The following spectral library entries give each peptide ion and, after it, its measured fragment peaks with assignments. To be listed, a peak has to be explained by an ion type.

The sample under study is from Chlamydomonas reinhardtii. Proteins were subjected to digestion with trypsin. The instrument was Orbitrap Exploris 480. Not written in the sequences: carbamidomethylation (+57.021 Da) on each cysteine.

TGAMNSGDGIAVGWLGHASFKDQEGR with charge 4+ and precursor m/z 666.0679
-----
[230.114, 100] (b3)
[232.141, 38] (y2)
[317.110, 15] (internal-SGDG)
[489.242, 57] (y4)
[587.784, 17] (y10++)
[604.270, 38] (y5)
[616.295, 53] (y11++)
[616.797, 78] (y11++ isotope)
[672.837, 39] (y12++)
[732.368, 18] (y6)
[773.287, 19] (b9-H2O)
[791.300, 24] (b9)
[794.387, 76] (y14++)
[843.922, 29] (y15++)
[879.441, 58] (y7)
[966.466, 60] (y8)
[1037.502, 49] (y9)
[1038.506, 64] (y9 isotope)
[1231.583, 36] (y11)
-----
Conf.: very high, 99%